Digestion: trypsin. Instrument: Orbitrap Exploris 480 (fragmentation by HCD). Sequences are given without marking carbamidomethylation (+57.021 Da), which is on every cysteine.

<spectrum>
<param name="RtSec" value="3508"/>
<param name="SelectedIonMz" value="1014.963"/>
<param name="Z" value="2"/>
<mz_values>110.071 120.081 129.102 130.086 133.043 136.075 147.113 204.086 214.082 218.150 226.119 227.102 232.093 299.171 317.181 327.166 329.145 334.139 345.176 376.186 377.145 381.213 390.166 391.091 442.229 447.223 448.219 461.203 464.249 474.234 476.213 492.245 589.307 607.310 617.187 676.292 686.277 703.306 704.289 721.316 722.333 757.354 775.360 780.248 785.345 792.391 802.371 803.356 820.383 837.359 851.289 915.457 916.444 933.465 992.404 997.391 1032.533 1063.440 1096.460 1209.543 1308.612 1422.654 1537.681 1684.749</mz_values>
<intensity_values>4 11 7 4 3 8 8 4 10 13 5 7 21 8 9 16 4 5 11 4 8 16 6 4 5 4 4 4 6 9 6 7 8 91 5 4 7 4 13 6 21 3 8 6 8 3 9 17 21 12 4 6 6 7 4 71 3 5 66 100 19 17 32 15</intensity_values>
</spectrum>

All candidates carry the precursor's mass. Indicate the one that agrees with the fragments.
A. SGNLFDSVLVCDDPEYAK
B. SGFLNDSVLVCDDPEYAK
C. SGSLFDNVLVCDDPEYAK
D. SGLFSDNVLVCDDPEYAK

C, sequence SGSLFDNVLVCDDPEYAK. b and y ions matched to peaks: 14 for A, 14 for B, 20 for C and 17 for D.

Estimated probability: 99%
Fragment annotation: 120.081 imm. F; 129.102 y1-18; 130.086 y1-17; 133.043 imm. C(cam); 136.075 imm. Y; 147.113 y1; 214.082 b3-18; 218.150 y2; 227.102 internal PE; 232.093 b3; 317.181 a4; 327.166 b4-18; 329.145 internal DNV; 345.176 b4; 376.186 internal LFD; 377.145 internal FDN; 381.213 y3; 390.166 internal PEY; 391.091 internal CDD; 442.229 internal DNVL; 461.203 internal PEYA; 464.249 a5; 474.234 b5-18; 476.213 internal FDNV; 492.245 b5; 607.310 y5; 703.306 b7-18; 704.289 b7-17; 721.316 b7; 722.333 y6; 792.391 a8; 802.371 b8-18; 803.356 b8-17; 820.383 b8; 837.359 y7; 915.457 b9-18; 916.444 b9-17; 933.465 b9; 997.391 y8; 1032.533 b10; 1096.460 y9; 1209.543 y10; 1308.612 y11; 1422.654 y12; 1537.681 y13; 1684.749 y14